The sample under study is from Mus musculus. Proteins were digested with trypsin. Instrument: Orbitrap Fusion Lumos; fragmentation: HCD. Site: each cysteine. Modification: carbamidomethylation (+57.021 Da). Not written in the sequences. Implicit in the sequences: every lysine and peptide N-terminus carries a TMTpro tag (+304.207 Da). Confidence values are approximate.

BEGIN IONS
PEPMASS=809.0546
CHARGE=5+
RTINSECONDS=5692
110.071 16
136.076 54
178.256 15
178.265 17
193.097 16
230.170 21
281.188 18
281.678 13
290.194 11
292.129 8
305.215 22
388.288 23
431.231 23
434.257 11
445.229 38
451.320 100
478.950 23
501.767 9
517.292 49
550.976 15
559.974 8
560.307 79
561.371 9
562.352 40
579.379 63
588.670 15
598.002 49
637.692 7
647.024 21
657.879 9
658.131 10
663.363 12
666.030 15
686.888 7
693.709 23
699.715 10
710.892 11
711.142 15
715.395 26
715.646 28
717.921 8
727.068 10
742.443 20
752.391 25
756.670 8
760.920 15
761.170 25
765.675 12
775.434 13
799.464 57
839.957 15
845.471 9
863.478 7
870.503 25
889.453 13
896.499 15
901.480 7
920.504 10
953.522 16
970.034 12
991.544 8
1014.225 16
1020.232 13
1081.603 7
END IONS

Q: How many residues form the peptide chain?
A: Its length is 26 residues.

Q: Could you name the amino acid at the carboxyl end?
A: Lysine, K.

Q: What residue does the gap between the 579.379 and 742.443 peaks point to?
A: With a residue mass of 163.063, tyrosine (Y) matches the gap of 163.064.

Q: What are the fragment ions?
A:
y1: 451.320
b10+++: 560.307
y2: 579.379
y4: 799.464
immonium Y: 136.076
b11+++: 598.002
b9+++: 517.292
y2-NH3: 562.352
b6++: 445.229
b5: 752.391
y5: 870.503
b8+++: 478.950
whole tag: 305.215
b12+++: 647.024
y3: 742.443
b18+++: 953.522
immonium H: 110.071
b13+++: 666.030
b11++: 896.499
b10++: 839.957
b9++: 775.434
b6: 889.453
b20+++: 1020.232
y2-NH3++: 281.678
b12++: 970.034
int(KDD): 663.363
y2++: 290.194
b1: 434.257
b14+++: 699.715
b7++: 501.767
y2-H2O: 561.371
b8++: 717.921
int(YQ): 292.129
b22+++: 1081.603

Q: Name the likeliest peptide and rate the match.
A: EFGGGHIKDELFGTVKDDLSLAGYQK
Posterior probability: 0.99
Not ruled out: none found

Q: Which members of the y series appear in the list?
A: y1, y2, y3, y4 and y5.

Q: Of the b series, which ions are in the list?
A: b1, b5, b6, b7, b8, b9, b10, b11, b12, b13, b14, b18, b20 and b22.

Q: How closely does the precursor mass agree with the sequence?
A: The m/z should be 809.0546 in theory, so the error is 0.0 ppm.

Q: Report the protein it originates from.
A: Twinfilin-2 (Twf2, Q9Z0P5), residues 111 to 136.